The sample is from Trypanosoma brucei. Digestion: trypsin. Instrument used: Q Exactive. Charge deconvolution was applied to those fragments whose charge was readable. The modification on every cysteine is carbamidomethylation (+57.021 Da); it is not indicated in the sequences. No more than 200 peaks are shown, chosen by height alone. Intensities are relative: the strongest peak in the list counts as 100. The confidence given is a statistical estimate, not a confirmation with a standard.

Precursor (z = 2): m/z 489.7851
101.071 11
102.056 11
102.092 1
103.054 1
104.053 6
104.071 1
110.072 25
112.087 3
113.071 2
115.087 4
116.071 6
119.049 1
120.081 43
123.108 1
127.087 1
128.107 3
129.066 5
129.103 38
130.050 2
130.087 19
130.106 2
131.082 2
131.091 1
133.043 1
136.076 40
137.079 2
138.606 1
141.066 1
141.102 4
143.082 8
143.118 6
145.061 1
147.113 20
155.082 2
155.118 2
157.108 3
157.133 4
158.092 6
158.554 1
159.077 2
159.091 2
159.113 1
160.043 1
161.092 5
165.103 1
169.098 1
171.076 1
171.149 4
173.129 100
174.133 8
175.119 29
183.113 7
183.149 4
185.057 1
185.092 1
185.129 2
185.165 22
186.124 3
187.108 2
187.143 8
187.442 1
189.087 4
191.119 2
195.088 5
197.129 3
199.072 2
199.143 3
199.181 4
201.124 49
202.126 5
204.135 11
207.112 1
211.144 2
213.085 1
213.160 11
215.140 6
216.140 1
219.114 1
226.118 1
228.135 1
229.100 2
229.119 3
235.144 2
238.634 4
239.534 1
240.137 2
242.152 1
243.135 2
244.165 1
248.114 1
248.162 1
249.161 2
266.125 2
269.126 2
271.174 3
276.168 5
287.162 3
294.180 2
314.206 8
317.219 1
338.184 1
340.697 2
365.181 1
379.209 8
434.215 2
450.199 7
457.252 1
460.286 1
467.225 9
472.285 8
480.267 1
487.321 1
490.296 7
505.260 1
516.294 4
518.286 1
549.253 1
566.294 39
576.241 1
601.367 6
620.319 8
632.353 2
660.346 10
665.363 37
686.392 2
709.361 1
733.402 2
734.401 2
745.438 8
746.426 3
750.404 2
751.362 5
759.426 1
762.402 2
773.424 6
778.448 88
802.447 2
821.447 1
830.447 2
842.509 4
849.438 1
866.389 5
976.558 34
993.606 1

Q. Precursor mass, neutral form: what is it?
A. Subtract 1.00728 from the m/z and multiply the result by 2: 977.556 Da.

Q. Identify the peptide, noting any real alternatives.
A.
1) TVLVVYER	0.95

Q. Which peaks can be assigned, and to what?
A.
175.12 y1
467.23 y3
566.29 y4
665.36 y5
778.45 y6
201.12 b2
314.21 b3
157.11 y1-H2O
158.09 y1-NH3
450.20 y3-NH3
183.11 b2-H2O
173.13 a2
171.15 int VV-CO
185.17 int VL-CO
199.14 int VV
213.16 int VL
102.06 imm E
112.09 imm R-NH3
136.08 imm Y
137.08 imm Y M+1
174.13 a2 M+1
202.13 b2 M+1

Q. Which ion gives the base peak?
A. m/z 173.129 = a2; the first 2 residues (TV), charge 1+, minus CO.

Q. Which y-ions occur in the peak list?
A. y1, y3, y4, y5 and y6.

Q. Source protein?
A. Dipeptidyl-peptidase 8-like serine peptidase (Tb10.6k15.3800, Q38AR6), residues 287 to 294.

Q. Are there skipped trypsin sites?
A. The peptide contains none.